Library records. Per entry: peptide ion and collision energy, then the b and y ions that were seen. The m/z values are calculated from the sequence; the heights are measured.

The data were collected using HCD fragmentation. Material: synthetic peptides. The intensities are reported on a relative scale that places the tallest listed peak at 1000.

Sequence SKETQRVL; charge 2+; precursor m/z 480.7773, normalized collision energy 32
216.134 <200> b2
345.177 <80> b3
365.696 <120> b6++
415.230 <50> b7++
437.261 <100> y7++
515.330 <90> y4
616.378 <440> y5
745.420 <1000> y6

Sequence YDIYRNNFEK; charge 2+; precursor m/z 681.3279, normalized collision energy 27
147.113 <420> y1
276.155 <190> y2
279.098 <230> b2
392.182 <90> b3
423.224 <80> y3
470.220 <70> b7++
485.741 <50> y7++
537.267 <30> y4
542.283 <1000> y8++
543.754 <60> b8++
555.245 <10> b4
599.796 <170> y9++
608.275 <50> b9++
651.310 <50> y5
711.346 <60> b5
807.411 <70> y6
825.389 <60> b6
939.432 <180> b7
970.474 <150> y7
1083.558 <80> y8
1086.500 <270> b8
1198.585 <70> y9
1215.543 <500> b9

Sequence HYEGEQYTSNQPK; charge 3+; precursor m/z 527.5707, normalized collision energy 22
244.166 <170> y2
301.130 <80> b2
308.622 <120> b5++
337.677 <230> y6++
372.651 <160> b6++
419.209 <240> y7++
430.172 <80> b3
454.183 <110> b7++
486.267 <190> y4
487.194 <170> b4
504.707 <180> b8++
573.299 <850> y5
616.236 <650> b5
674.347 <1000> y6
744.295 <910> b6
837.410 <600> y7
907.358 <220> b7

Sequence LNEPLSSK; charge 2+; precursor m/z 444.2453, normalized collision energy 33
147.113 <290> y1
228.134 <380> b2
234.145 <160> y2
266.160 <40> y5++
321.177 <460> y3
357.177 <60> b3
434.261 <140> y4
454.230 <20> b4
531.314 <1000> y5
660.356 <240> y6
774.399 <430> y7

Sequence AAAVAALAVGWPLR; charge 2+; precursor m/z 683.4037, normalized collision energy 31
143.081 <160> b2
175.119 <130> y1
214.119 <710> b3
288.203 <20> y2
313.187 <480> b4
384.224 <390> b5
385.256 <530> y3
455.261 <340> b6
527.314 <30> y10++
568.345 <340> b7
571.335 <430> y4
628.357 <910> y5
639.382 <270> b8
727.425 <680> y6
738.451 <40> b9
795.472 <40> b10
798.462 <1000> y7
911.546 <660> y8
982.583 <720> y9
1053.620 <930> y10
1152.689 <110> y11
1223.726 <30> y12

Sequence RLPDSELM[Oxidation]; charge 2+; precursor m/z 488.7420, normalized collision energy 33
166.053 <920> y1
270.192 <100> b2
279.137 <220> y2
482.272 <280> b4
569.304 <130> b5
698.347 <1000> b6
811.431 <310> b7

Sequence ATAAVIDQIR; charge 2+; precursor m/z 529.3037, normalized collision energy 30
173.092 <270> b2
175.119 <80> y1
244.129 <190> b3
288.203 <40> y2
315.166 <410> b4
322.690 <20> y5++
372.224 <70> y6++
414.235 <120> b5
416.262 <170> y3
443.261 <10> y8++
531.289 <400> y4
644.373 <1000> y5
743.441 <570> y6
814.478 <390> y7
885.515 <370> y8